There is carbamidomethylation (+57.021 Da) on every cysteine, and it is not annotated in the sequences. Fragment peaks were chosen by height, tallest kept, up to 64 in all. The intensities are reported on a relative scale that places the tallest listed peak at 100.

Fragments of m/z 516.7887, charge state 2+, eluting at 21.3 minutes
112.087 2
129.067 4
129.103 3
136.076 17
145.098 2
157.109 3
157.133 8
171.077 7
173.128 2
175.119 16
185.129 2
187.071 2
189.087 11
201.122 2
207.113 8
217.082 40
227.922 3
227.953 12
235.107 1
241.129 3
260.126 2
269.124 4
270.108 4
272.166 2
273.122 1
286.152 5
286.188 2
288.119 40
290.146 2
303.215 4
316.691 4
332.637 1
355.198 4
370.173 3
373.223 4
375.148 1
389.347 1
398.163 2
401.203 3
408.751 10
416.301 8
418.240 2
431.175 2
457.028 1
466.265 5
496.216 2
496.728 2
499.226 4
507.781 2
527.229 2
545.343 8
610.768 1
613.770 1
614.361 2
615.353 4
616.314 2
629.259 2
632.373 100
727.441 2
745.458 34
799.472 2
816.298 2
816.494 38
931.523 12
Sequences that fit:
  TN[Deamidated]AISEIKR | secure, 99%
Mods: deamidation on N2
Elemental formula: C43H77N13O16
Calculated mass: 1031.5611 Da
Organism: Mus musculus
Measured neutral mass: 1031.563 Da
Peak assignments:
imm R-17 112.087
y1-18 157.109
int. AI-28 157.133
int. IS-28 173.128
y1 175.119
int. AI 185.129
int. N[Deamidated]A 187.071
a2 189.087
int. IS 201.122
b2 217.082
a3 260.126
b3-18 270.108
y2-17 286.188
b3 288.119
y2 303.215
y5^2 316.691
b4 401.203
y7^2 408.751
y3 416.301
y8^2 466.265
precursor-18^2 507.781
y4 545.343
y5-18 614.361
y5-17 615.353
y5 632.373
y6-18 727.441
y6 745.458
y7-17 799.472
y7 816.494
y8 931.523

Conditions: Organisms in this study: Mus musculus and Heterocephalus glaber. Proteins were cut into peptides with trypsin. MS/MS on Orbitrap Exploris 480, fragmentation by HCD.